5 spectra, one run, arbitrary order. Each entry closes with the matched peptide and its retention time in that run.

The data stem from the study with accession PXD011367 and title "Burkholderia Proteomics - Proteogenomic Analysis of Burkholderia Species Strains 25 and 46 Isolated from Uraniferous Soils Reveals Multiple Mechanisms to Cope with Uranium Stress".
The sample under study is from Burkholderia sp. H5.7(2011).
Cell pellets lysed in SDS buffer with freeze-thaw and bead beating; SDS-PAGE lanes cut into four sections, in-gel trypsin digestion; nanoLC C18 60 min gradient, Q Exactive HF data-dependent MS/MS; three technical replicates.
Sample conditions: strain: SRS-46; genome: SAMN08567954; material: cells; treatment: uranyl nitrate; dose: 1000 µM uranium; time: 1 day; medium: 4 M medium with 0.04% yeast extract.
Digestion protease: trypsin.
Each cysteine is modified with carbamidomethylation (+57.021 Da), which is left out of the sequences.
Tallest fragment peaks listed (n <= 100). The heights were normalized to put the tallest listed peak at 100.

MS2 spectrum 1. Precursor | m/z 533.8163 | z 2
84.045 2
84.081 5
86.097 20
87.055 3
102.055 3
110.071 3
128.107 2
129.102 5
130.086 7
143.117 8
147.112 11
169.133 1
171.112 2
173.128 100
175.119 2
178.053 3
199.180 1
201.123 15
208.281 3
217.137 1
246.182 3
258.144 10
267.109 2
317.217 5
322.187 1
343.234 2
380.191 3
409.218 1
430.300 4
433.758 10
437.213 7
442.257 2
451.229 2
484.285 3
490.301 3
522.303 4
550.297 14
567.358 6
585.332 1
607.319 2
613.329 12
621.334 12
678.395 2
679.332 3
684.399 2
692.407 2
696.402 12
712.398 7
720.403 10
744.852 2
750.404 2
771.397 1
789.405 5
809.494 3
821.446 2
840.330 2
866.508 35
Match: SIGIEHIAVK
Confidence in the match: 0.99
Runners-up: none close
What each peak is:
  147.112 y1
  246.182 y2
  317.217 y3
  430.300 y4
  567.358 y5
  696.402 y6
  809.494 y7
  866.508 y8
  433.758 y8^2+
  490.301 y9^2+
  201.123 b2
  258.144 b3
  750.404 b7
  821.446 b8
  129.102 y1-H2O
  130.086 y1-NH3
  678.395 y6-H2O
  173.128 a2
  143.117 IG-CO internal
  171.112 IG internal
  267.109 EH internal
  322.187 HIA internal
  380.191 IEH internal
  437.213 GIEH internal
  451.229 EHIA internal
  84.045 E-H2O immonium
  84.081 K-NH3 immonium
  86.097 L/I immonium
  102.055 E immonium
  110.071 H immonium
Looks chimeric with: RVEVEVVGTQEVQK (3+), giving b4 484.285, b5 613.329, b6 712.398, y7 789.405
Retention time: 32.8 min

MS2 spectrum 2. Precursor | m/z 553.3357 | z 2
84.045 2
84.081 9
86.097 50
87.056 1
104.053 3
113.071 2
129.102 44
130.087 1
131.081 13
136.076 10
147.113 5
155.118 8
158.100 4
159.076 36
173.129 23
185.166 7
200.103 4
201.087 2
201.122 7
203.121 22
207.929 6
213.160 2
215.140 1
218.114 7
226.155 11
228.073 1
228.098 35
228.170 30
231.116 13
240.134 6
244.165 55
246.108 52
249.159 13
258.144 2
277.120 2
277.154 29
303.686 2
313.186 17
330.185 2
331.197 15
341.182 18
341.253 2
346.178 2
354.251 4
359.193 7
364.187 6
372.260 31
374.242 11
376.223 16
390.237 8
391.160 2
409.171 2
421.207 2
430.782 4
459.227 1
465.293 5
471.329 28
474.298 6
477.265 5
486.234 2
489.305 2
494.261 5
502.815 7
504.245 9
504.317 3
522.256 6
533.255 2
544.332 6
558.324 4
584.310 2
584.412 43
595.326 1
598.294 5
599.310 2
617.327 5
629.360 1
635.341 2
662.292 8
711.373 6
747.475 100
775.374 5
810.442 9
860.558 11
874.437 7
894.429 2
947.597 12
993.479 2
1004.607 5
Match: TGSIYIVKPK
Confidence in the match: 0.99
Runners-up: none close
What each peak is:
  147.113 y1
  244.165 y2
  372.260 y3
  471.329 y4
  584.412 y5
  747.475 y6
  374.242 y6^2+
  860.558 y7
  430.782 y7^2+
  947.597 y8
  474.298 y8^2+
  1004.607 y9
  502.815 y9^2+
  159.076 b2
  246.108 b3
  359.193 b4
  522.256 b5
  635.341 b6
  129.102 y1-H2O
  130.087 y1-NH3
  226.155 y2-H2O
  354.251 y3-H2O
  465.293 y8-H2O^2+
  228.098 b3-H2O
  341.182 b4-H2O
  504.245 b5-H2O
  617.327 b6-H2O
  131.081 a2
  218.114 a3
  331.197 a4
  494.261 a5
  544.332 precursor-H2O^2+
  173.129 SI-CO internal
  185.166 IV-CO internal
  201.122 SI internal
  213.160 IV internal
  228.170 VK internal
  240.134 GSI-H2O internal
  249.159 IY-CO internal
  258.144 GSI internal
  277.154 IY internal
  341.253 IVK internal
  346.178 SIY-H2O internal
  364.187 SIY internal
  376.223 YIV internal
  390.237 IYI internal
  421.207 GSIY internal
  489.305 IYIV internal
  504.317 YIVK internal
  84.081 K-NH3 immonium
  86.097 L/I immonium
  136.076 Y immonium
Retention time: 28.9 min

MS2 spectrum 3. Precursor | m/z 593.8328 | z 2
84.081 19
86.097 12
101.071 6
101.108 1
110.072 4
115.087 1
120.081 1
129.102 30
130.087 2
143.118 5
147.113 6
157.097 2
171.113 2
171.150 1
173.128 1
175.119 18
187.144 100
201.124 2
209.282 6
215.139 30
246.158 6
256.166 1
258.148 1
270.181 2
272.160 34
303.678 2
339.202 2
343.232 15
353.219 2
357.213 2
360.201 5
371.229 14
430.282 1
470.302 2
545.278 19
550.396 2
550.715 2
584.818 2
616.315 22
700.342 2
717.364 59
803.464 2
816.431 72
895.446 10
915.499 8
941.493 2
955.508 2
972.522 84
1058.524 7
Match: TIGVVTAGQGQR
Confidence in the match: 0.99
Runners-up: none close
What each peak is:
  175.119 y1
  360.201 y3
  545.278 y5
  616.315 y6
  717.364 y7
  816.431 y8
  915.499 y9
  972.522 y10
  215.139 b2
  272.160 b3
  371.229 b4
  700.342 y7-NH3
  353.219 b4-H2O
  187.144 a2
  343.232 a4
  129.102 GV-CO internal
  143.118 IG-CO internal
  157.097 GV internal
  171.113 IG internal
  173.128 VT-CO internal
  201.124 VT internal
  256.166 GVV internal
  270.181 IGV internal
  357.213 GVVT internal
  86.097 L/I immonium
  101.071 Q immonium
Retention time: 25.9 min

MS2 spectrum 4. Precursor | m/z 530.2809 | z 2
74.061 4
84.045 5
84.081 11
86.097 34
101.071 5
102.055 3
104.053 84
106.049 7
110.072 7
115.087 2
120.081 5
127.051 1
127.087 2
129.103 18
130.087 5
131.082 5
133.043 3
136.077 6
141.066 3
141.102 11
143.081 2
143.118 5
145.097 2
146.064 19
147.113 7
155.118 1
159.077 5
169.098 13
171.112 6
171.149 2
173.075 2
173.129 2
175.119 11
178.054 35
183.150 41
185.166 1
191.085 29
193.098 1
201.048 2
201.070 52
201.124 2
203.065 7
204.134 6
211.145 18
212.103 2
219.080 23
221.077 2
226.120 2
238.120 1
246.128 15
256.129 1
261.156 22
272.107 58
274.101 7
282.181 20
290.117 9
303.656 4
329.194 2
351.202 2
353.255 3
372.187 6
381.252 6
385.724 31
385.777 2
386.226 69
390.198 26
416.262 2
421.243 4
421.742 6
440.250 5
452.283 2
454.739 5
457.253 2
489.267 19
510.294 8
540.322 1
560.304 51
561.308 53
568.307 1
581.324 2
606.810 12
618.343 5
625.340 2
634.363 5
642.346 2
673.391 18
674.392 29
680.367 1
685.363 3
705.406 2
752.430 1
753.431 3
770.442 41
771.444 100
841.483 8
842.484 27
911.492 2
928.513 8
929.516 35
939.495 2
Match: MSAPIAVEGGK
Confidence in the match: 0.99
Runners-up: none close
What each peak is:
  147.113 y1
  204.134 y2
  261.156 y3
  390.198 y4
  489.267 y5
  560.304 y6
  673.391 y7
  770.442 y8
  385.724 y8^2+
  841.483 y9
  421.243 y9^2+
  928.513 y10
  219.080 b2
  290.117 b3
  129.103 y1-H2O
  130.087 y1-NH3
  372.187 y4-H2O
  752.430 y8-H2O
  911.492 y10-NH3
  201.070 b2-H2O
  272.107 b3-H2O
  191.085 a2
  131.082 SA-CO internal
  141.066 SA-H2O internal
  141.102 AP-CO internal
  143.118 AV-CO internal
  159.077 SA internal
  169.098 AP internal
  171.112 AV internal
  183.150 PI-CO internal
  211.145 PI internal
  238.120 SAP-H2O internal
  256.129 SAP internal
  282.181 API internal
  381.252 PIAV internal
  510.294 PIAVE internal
  84.045 E-H2O immonium
  84.081 K-NH3 immonium
  86.097 L/I immonium
  102.055 E immonium
  104.053 M immonium
Retention time: 29.0 min

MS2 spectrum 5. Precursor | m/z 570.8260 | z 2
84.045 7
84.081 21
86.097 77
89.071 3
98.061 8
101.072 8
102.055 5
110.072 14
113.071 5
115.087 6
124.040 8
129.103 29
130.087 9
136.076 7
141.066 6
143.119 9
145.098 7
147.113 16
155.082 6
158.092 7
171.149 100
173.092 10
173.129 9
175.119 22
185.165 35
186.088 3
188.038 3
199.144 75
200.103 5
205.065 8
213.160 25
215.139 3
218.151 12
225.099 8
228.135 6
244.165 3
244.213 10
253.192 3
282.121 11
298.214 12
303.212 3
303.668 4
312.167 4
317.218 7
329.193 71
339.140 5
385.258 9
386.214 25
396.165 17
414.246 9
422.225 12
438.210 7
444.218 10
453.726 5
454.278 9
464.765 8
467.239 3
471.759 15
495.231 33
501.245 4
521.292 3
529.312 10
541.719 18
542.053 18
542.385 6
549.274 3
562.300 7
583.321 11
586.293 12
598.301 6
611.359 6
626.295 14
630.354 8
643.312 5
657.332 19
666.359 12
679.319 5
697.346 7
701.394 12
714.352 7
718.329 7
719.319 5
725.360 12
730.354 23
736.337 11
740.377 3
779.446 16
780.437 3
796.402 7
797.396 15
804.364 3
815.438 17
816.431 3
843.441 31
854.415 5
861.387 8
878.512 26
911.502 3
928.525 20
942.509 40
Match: VVVLM[+15.9949]EHVAK
Confidence in the match: 0.99
Runners-up: none close
What each peak is:
  147.113 y1
  218.151 y2
  317.218 y3
  454.278 y4
  583.321 y5
  730.354 y6
  843.441 y7
  422.225 y7^2+
  942.509 y8
  471.759 y8^2+
  521.292 y9^2+
  199.144 b2
  298.214 b3
  129.103 y1-H2O
  130.087 y1-NH3
  666.359 y6-CH4SO
  779.446 y7-CH4SO
  878.512 y8-CH4SO
  171.149 a2
  84.045 E-H2O immonium
  84.081 K-NH3 immonium
  86.097 L/I immonium
  102.055 E immonium
  110.072 H immonium
Looks chimeric with: IVLNATPEKR (2+), giving y1 175.119, b2 213.160, y2 303.212, y4 529.312, y5 630.354, y6 701.394, y7 815.438, y8 928.525
Retention time: 25.3 min